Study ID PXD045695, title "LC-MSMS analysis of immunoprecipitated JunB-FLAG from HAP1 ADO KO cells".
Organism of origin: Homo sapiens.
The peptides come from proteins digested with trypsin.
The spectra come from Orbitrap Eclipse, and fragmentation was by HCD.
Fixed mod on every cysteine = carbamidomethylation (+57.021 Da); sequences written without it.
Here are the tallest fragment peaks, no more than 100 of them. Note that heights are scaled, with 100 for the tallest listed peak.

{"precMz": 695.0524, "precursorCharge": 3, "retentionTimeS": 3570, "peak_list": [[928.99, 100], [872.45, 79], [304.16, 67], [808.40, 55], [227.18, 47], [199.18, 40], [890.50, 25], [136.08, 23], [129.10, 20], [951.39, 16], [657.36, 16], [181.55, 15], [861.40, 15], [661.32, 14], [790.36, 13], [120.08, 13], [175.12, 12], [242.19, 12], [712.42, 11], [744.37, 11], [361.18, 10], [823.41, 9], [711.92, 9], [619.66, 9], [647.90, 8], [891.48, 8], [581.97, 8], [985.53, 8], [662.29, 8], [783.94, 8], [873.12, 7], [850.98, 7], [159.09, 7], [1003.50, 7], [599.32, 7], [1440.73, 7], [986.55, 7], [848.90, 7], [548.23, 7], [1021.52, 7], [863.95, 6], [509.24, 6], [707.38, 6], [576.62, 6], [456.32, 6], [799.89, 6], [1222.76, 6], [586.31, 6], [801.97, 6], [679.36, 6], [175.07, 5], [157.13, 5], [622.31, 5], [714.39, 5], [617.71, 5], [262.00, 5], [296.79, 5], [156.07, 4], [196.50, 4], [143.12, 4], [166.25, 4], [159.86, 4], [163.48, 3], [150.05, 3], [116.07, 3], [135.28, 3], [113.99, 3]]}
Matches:
1. LLIKQVRELEAELEDER - 99%
Mods: none | Molecular formula: C90H155N25O31 | Precursor error: +1.6 ppm | Bond coverage: 11 of 16 | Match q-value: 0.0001 | Protein match: Myosin-10 (MYH10, P35580) | Protein positions: 1593-1609 | Order taken from the database: V6-E10, E14-D15
Annotation:
* 175.12 = y(1) +R
* 304.16 = y(2) +E
* 548.23 = y(4) +ED
* 661.32 = y(5) +L
* 790.36 = y(6) +E
* 861.40 = y(7) +A
* 744.37 = y(12)(2+)
* 808.40 = y(13)(2+) +Q
* 872.45 = y(14)(2+) +K
* 581.97 = y(14)(3+)
* 928.99 = y(15)(2+) +I
* 619.66 = y(15)(3+)
* 985.53 = y(16)(2+) +L
* 657.36 = y(16)(3+)
* 227.18 = b(2) +LL
* 1222.76 = b(10)
* 711.92 = b(12)(2+) +AE
* 890.50 = b(15)(2+) +LED
* 799.89 = y(13)-NH3(2+)
* 863.95 = y(14)-NH3(2+)
* 199.18 = a(2)
* 242.19 = internal-IK
* 712.42 = b(12)(2+)+i